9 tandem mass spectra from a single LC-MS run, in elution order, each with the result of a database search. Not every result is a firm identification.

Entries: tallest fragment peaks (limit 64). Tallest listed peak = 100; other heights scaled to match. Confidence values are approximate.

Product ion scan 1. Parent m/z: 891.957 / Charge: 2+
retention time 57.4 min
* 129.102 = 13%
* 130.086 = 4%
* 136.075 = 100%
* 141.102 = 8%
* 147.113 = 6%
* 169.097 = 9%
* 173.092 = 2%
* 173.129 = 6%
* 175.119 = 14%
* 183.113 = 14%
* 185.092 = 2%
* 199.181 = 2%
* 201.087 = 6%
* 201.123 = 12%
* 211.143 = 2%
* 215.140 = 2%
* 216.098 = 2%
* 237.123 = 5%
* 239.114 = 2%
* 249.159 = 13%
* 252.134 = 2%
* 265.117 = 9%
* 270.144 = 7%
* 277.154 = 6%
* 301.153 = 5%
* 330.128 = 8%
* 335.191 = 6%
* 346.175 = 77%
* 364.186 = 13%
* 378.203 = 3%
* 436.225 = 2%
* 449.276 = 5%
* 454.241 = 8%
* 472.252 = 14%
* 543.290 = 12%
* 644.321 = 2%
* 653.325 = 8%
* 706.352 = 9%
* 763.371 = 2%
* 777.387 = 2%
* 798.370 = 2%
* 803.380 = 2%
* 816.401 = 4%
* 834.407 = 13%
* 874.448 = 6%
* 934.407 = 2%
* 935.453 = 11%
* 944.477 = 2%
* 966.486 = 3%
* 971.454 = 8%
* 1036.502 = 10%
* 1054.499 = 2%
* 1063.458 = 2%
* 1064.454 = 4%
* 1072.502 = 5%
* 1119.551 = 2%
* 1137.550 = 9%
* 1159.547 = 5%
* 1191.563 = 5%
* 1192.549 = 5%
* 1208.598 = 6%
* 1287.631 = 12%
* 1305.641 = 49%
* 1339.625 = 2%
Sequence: VTYLPATTTGAYAHTSK picked at isotope +1 (0.99)
Molecular formula: C80H124N20O26
Share of listed intensity explained: 83%
Measured neutral mass: 1781.899 Da (M+1 peak)
Stretches of unproven order: V1-T2, T15-S16
Explained peaks:
m/z 129.10: y1-18
m/z 130.09: y1-17
m/z 136.08: immonium Y
m/z 141.10: internal PA-28
m/z 147.11: y1
m/z 169.10: internal PA
m/z 173.09: internal AT
m/z 173.13: a2
m/z 183.11: b2-18
m/z 201.12: b2
m/z 211.14: internal LP
m/z 237.12: internal TY-28
m/z 239.11: internal HT
m/z 249.16: internal YL-28
m/z 252.13: internal PAT-18
m/z 265.12: internal TY
m/z 270.14: internal PAT
m/z 277.15: internal YL
m/z 335.19: y3
m/z 346.18: b3-18
m/z 364.19: b3
m/z 378.20: internal TYL
m/z 454.24: y4-18
m/z 472.25: y4
m/z 543.29: y5
m/z 644.32: y13-18(2+)
m/z 653.33: y13(2+)
m/z 706.35: y6
m/z 777.39: y7
m/z 816.40: y8-18
m/z 834.41: y8
m/z 935.45: y9
m/z 1036.50: y10
m/z 1119.55: y11-18
m/z 1137.55: y11
m/z 1191.56: y12-17
m/z 1208.60: y12
m/z 1287.63: y13-18
m/z 1305.64: y13

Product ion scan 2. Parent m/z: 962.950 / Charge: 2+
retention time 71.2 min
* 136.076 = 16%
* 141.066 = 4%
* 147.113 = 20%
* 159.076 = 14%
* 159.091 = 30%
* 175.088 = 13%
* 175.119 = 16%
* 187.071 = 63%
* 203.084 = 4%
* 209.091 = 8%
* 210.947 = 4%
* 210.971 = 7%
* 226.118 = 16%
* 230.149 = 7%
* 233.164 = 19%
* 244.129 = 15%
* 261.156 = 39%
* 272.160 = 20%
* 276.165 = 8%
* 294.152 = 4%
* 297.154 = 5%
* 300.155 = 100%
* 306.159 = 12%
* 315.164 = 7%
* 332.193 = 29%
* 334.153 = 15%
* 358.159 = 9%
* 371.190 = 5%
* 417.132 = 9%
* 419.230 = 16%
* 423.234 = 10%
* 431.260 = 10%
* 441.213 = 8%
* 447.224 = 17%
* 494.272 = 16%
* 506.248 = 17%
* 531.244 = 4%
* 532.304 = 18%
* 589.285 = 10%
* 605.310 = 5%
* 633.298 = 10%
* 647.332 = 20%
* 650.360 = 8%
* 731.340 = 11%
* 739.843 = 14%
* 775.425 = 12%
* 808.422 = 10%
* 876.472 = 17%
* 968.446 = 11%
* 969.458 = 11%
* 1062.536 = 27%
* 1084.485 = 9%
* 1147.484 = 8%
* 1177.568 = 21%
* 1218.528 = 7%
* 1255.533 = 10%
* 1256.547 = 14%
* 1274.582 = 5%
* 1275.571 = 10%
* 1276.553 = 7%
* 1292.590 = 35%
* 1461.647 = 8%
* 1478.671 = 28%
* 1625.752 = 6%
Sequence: GELFWDN(+0.98)GETKDTVANK (0.99)
Molecular formula: C84H125N21O31
Share of listed intensity explained: 69%
Measured neutral mass: 1923.885 Da
Stretches of unproven order: G1-E2, G8-E9
Explained peaks:
m/z 147.11: y1
m/z 159.08: a2
m/z 159.09: immonium W
m/z 187.07: b2
m/z 230.15: internal TK
m/z 244.13: y2-17
m/z 261.16: y2
m/z 272.16: a3
m/z 300.16: b3
m/z 306.16: internal FW-28
m/z 315.16: y3-17
m/z 332.19: y3
m/z 334.15: internal FW
m/z 419.23: a4
m/z 431.26: y4
m/z 447.22: b4
m/z 532.30: y5
m/z 589.29: y11(2+)
m/z 605.31: a5
m/z 633.30: b5
m/z 647.33: y6
m/z 731.34: y13-17(2+)
m/z 739.84: y13(2+)
m/z 775.43: y7
m/z 876.47: y8
m/z 1062.54: y10
m/z 1177.57: y11
m/z 1274.58: y12-18
m/z 1275.57: y12-17
m/z 1292.59: y12
m/z 1461.65: y13-17
m/z 1478.67: y13
m/z 1625.75: y14

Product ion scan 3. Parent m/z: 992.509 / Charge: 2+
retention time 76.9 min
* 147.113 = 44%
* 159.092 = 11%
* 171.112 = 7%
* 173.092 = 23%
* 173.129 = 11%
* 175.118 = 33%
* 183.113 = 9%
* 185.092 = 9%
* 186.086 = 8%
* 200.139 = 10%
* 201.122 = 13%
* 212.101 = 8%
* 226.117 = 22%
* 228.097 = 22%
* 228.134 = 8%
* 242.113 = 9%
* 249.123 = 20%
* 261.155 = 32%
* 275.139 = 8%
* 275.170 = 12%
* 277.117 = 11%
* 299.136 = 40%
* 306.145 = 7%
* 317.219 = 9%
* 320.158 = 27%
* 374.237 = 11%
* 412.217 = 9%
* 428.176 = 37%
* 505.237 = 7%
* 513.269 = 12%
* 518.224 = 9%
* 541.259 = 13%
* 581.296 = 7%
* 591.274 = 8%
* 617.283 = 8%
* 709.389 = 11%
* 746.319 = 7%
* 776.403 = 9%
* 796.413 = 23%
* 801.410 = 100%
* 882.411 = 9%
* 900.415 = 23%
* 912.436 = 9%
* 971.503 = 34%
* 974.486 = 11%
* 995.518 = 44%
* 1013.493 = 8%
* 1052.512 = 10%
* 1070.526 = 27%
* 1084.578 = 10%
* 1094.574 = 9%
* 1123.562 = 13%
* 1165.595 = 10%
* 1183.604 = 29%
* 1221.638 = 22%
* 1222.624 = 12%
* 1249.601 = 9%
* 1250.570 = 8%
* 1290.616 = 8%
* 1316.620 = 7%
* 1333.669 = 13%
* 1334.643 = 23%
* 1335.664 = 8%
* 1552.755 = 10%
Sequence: no reliable match
Measured neutral mass: 1983.003 Da

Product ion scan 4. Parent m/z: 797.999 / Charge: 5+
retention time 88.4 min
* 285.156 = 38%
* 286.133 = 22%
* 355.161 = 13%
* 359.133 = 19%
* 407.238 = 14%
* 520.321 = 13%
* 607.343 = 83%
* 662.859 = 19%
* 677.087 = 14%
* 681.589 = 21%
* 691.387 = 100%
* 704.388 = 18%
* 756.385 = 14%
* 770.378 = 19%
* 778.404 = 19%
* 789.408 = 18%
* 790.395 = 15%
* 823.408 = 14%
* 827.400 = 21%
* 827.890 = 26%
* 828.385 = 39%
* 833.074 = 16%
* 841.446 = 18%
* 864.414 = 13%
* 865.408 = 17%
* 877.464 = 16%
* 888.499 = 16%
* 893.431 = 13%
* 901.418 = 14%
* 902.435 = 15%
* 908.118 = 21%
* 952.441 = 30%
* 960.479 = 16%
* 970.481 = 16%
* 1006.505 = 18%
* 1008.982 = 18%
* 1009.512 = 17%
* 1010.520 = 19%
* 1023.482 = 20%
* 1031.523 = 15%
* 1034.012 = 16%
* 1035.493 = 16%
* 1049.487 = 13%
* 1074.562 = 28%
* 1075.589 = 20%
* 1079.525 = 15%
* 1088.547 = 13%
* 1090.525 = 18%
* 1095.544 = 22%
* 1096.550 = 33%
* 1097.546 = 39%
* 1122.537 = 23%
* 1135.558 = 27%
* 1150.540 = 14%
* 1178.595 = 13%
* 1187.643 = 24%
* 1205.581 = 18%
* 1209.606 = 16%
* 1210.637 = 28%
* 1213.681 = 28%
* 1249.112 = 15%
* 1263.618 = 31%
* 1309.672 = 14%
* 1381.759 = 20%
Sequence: LDGLLEHVEEQPQETTVPRPTPSENFAEHTINTQK picked at isotope +1 (0.90)
Molecular formula: C172H270N48O61
Share of listed intensity explained: 21%
Measured neutral mass: 3984.959 Da (M+1 peak)
Stretches of unproven order: L1-G3, L4-H7, P12-Q13, E14-T15, T16-V17, P18-A27, T30-K35
Explained peaks:
m/z 286.13: b3
m/z 355.16: internal EQP
m/z 704.39: y6
m/z 756.39: y20(3+)
m/z 778.40: b7
m/z 833.07: y22(3+)
m/z 841.45: y7
m/z 877.46: b8
m/z 901.42: b16-18(2+)
m/z 908.12: y24(3+)
m/z 970.48: y8
m/z 1006.51: b9
m/z 1034.01: y18(2+)
m/z 1135.56: b10
m/z 1249.11: y22(2+)
m/z 1263.62: b11

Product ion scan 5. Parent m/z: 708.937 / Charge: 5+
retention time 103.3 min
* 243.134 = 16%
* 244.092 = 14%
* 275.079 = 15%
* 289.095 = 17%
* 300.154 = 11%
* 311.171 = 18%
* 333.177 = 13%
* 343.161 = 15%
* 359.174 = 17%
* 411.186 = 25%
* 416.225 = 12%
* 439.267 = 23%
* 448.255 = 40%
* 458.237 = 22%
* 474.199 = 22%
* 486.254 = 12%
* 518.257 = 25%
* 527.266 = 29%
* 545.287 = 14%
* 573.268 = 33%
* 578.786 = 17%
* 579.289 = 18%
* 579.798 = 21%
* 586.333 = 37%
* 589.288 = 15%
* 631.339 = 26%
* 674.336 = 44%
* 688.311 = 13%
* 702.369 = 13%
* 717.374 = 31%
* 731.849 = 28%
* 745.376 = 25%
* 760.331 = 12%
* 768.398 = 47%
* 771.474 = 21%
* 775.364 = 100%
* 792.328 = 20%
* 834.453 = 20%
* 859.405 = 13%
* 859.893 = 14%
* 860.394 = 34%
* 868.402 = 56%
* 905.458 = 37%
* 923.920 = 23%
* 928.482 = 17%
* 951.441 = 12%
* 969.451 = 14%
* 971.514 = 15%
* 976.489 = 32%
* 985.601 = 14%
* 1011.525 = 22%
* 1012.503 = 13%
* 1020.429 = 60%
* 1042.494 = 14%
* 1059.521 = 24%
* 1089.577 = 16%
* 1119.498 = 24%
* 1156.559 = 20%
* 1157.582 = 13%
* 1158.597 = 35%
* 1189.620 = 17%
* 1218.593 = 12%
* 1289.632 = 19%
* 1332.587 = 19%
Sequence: MVQDVKPGGVFMINC(+57.02)QWSDEELAHHLNADAK picked at isotope +1 (0.98)
Molecular formula: C153H235N43O48S3
Share of listed intensity explained: 54%
Measured neutral mass: 3539.649 Da (M+1 peak)
Stretches of unproven order: M1-Q3, K6-V10, I13-Q16, N27-A28, D29-K31
Explained peaks:
m/z 243.13: internal EL
m/z 244.09: internal QD
m/z 275.08: internal NC(+57.02)
m/z 289.10: internal C(+57.02)Q
m/z 311.17: internal PGGV
m/z 333.18: y3
m/z 343.16: internal VQD
m/z 359.17: b3
m/z 458.24: internal PGGVF
m/z 474.20: b4
m/z 518.26: y5
m/z 545.29: y10(2+)
m/z 573.27: b5
m/z 579.80: b11(2+)
m/z 631.34: y6
m/z 674.34: y12(2+)
m/z 731.85: y13(2+)
m/z 768.40: y7
m/z 775.36: y14(2+)
m/z 859.41: y15-18(2+)
m/z 859.89: y15-17(2+)
m/z 860.39: y15-17(2+) 13C
m/z 868.40: y15(2+)
m/z 905.46: y8
m/z 923.92: y16-17(2+)
m/z 976.49: y9
m/z 1011.53: b10
m/z 1089.58: y10
m/z 1158.60: b11
m/z 1289.63: b12

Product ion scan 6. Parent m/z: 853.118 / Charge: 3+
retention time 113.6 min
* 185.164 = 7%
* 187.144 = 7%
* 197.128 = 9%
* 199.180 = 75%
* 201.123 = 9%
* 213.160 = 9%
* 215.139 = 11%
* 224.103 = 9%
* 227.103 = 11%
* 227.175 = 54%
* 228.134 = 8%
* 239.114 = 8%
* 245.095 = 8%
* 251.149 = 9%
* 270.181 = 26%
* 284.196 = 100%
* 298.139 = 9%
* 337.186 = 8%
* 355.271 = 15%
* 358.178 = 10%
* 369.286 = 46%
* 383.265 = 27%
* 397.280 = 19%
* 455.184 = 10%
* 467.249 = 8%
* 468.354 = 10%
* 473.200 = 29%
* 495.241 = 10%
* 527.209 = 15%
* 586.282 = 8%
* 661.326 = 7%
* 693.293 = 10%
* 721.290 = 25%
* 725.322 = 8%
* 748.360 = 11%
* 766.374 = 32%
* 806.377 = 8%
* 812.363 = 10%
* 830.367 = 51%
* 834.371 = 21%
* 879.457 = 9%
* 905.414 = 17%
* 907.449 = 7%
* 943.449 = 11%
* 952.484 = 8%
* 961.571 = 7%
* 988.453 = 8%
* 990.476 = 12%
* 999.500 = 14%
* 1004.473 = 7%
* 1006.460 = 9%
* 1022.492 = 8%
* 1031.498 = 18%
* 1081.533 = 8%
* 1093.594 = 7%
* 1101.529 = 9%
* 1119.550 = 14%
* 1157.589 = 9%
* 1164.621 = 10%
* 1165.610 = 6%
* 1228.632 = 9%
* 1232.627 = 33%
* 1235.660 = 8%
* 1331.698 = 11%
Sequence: LLGIVPEANDGHLATLLPM(+15.99)LHTES (0.80); else LLGIVPEANDGHLATLLP(+15.99)MLHTES (0.10)
Measured neutral mass: 2556.332 Da
Explained peaks for the first candidate:
m/z 185.16: internal IV-28
m/z 187.14: internal TL-28
m/z 197.13: internal VP
m/z 199.18: a2
m/z 213.16: internal IV
m/z 215.14: internal TL
m/z 227.10: internal PE
m/z 227.18: b2
m/z 239.11: internal HT
m/z 245.10: internal PM(+15.99)
m/z 251.15: internal HL
m/z 270.18: internal GIV
m/z 284.20: b3
m/z 298.14: internal PEA
m/z 358.18: internal LPM(+15.99)
m/z 369.29: a4
m/z 383.27: internal LGIV
m/z 397.28: b4
m/z 455.18: y4-18
m/z 473.20: y4
m/z 495.24: internal PM(+15.99)LH
m/z 527.21: internal PEAND
m/z 586.28: y5
m/z 766.37: y7-64
m/z 812.36: y7-18
m/z 830.37: y7
m/z 879.46: y8-64
m/z 943.45: y8
m/z 999.50: y19-64(2+)
m/z 1022.49: y19-18(2+)
m/z 1031.50: y19(2+)
m/z 1093.59: y10-64
m/z 1157.59: y10
m/z 1164.62: y11-64
m/z 1228.63: y11

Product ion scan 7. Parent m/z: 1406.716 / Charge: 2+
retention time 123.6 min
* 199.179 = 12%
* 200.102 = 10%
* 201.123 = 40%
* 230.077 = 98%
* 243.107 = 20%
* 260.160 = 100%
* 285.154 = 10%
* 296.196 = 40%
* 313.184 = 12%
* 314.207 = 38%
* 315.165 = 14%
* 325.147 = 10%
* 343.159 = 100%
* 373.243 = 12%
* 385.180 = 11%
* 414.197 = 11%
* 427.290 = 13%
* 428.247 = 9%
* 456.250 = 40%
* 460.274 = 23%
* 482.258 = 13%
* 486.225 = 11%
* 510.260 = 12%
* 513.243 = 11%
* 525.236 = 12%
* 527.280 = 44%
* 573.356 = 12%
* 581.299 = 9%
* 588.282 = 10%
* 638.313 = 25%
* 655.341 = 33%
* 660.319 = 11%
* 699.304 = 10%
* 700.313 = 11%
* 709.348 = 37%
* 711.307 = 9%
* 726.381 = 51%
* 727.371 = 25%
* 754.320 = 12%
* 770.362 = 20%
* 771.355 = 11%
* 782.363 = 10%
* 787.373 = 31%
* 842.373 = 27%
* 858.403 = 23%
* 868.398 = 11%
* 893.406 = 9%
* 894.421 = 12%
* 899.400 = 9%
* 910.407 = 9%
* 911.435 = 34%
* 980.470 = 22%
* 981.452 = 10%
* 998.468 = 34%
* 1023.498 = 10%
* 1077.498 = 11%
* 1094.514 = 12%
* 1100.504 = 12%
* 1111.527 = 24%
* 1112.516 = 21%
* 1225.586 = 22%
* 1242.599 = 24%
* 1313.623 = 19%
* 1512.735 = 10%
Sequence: NN(+0.98)ILAQAGQSMLAQANQSNQGVLSLLQ (0.85); else something else (0.15)
Molecular formula: C117H198N36O42S
Share of listed intensity explained: 67%
Measured neutral mass: 2811.417 Da
Stretches of unproven order: N1-N2, G8-L12, A13-A15, N16-V22, L26-Q27
Explained peaks:
m/z 200.10: internal AQ
m/z 201.12: internal LS
m/z 230.08: b2
m/z 243.11: internal NQ
m/z 260.16: y2
m/z 285.15: internal QGV
m/z 296.20: internal LSL-18
m/z 313.18: internal LAQ
m/z 314.21: internal LSL
m/z 315.17: a3
m/z 325.15: b3-18
m/z 343.16: b3
m/z 373.24: y3
m/z 385.18: internal QAGQ
m/z 427.29: internal LSLL
m/z 428.25: a4
m/z 456.25: b4
m/z 460.27: y4
m/z 510.26: b5-17
m/z 527.28: b5
m/z 573.36: y5
m/z 638.31: b6-17
m/z 655.34: b6
m/z 709.35: b7-17
m/z 726.38: b7
m/z 894.42: b9-17
m/z 980.47: b10-18
m/z 981.45: b10-17
m/z 1111.53: b11-18
m/z 1112.52: b11-17
m/z 1225.59: b12-17
m/z 1242.60: b12
m/z 1512.74: b15

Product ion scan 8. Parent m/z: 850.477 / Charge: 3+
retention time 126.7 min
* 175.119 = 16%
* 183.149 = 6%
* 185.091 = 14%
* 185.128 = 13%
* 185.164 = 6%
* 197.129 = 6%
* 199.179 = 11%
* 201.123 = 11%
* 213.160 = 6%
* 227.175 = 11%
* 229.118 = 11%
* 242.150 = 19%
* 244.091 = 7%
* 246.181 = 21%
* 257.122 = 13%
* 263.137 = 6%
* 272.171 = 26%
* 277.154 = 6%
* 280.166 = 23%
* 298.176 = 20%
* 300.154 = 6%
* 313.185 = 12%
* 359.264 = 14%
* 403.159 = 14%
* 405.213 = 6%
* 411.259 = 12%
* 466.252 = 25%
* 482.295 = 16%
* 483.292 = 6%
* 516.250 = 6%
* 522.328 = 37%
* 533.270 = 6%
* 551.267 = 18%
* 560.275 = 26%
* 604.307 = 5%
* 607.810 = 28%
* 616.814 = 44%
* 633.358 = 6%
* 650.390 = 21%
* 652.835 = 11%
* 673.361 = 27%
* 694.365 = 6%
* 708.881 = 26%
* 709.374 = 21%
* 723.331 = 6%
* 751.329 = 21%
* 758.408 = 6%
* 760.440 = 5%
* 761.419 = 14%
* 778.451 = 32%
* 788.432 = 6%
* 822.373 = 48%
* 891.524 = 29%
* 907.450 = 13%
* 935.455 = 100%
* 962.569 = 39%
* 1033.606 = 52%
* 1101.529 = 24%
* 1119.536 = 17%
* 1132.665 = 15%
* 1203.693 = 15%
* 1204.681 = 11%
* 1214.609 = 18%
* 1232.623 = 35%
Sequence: GVDENHVAIPSLLAVAALQQYLVK picked at isotope +1 (0.99)
Molecular formula: C116H190N30O34
Share of listed intensity explained: 82%
Measured neutral mass: 2548.409 Da (M+1 peak)
Stretches of unproven order: G1-V7, P10-S11, V23-K24
Explained peaks:
m/z 185.09: internal PS
m/z 185.13: internal AI
m/z 185.16: internal LV-28
m/z 199.18: internal LL-28
m/z 201.12: internal SL
m/z 213.16: internal LV
m/z 227.18: internal LL
m/z 242.15: internal LQ
m/z 244.09: internal EN
m/z 246.18: y2
m/z 257.12: internal QQ
m/z 277.15: internal YL
m/z 280.17: internal IPS-18
m/z 298.18: internal IPS
m/z 313.19: internal ALQ
m/z 359.26: y3
m/z 405.21: internal QYL
m/z 411.26: internal IPSL
m/z 482.30: internal PSLLA
m/z 522.33: y4
m/z 533.27: internal LQQY
m/z 551.27: b11-18(2+)
m/z 560.28: b11(2+)
m/z 607.81: b12-18(2+)
m/z 616.81: b12(2+)
m/z 633.36: y5-17
m/z 650.39: y5
m/z 673.36: b13(2+)
m/z 708.88: b14(2+)
m/z 751.33: b7
m/z 758.41: b15(2+)
m/z 761.42: y6-17
m/z 778.45: y6
m/z 822.37: b8
m/z 891.52: y7
m/z 935.46: b9
m/z 962.57: y8
m/z 1033.61: y9
m/z 1101.53: b11-18
m/z 1119.54: b11
m/z 1132.67: y10
m/z 1203.69: y11
m/z 1214.61: b12-18
m/z 1232.62: b12

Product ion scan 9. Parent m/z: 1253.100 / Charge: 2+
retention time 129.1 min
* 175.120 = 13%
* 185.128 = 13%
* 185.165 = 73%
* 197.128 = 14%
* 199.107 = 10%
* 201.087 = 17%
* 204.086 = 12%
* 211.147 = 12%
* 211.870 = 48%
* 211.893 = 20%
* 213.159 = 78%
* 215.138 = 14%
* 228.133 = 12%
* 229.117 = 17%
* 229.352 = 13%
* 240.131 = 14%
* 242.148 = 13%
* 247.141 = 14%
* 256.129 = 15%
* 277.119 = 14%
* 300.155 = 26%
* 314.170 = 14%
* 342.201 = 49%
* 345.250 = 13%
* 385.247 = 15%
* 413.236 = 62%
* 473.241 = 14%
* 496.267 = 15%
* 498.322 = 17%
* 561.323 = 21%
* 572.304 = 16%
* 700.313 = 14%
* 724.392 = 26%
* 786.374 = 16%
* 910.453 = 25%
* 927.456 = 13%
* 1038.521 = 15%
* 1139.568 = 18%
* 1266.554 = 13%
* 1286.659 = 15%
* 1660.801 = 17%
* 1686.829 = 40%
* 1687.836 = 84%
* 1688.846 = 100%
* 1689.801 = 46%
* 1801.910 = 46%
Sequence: LVEAITSMEEDFTQWYTDVVK picked at isotope +1 (0.99)
Molecular formula: C113H170N24O38S
Share of listed intensity explained: 37%
Measured neutral mass: 2504.185 Da (M+1 peak)
Stretches of unproven order: L1-V2, I5-D11, T17-D18, V19-K21
Explained peaks:
m/z 185.17: a2
m/z 213.16: b2
m/z 300.16: internal VEA
m/z 314.17: internal EAI
m/z 342.20: b3
m/z 345.25: y3
m/z 413.24: b4
m/z 561.32: y5
m/z 724.39: y6
m/z 910.45: y7
m/z 1038.52: y8
m/z 1139.57: y9
m/z 1286.66: y10

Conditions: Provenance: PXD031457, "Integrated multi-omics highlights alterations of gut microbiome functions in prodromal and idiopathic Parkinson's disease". Fecal proteins reduced (DTT), alkylated (iodoacetamide), SP3 bead clean-up, trypsin digestion, two peptide elution fractions; nanoLC on Acclaim PepMap C18 coupled via TriVersa NanoMate to Q Exactive HF, full MS 350-1550 m/z at 120,000 resolution, label-free. The protein sample was treated with trypsin for digestion. Data acquired on Q Exactive HF.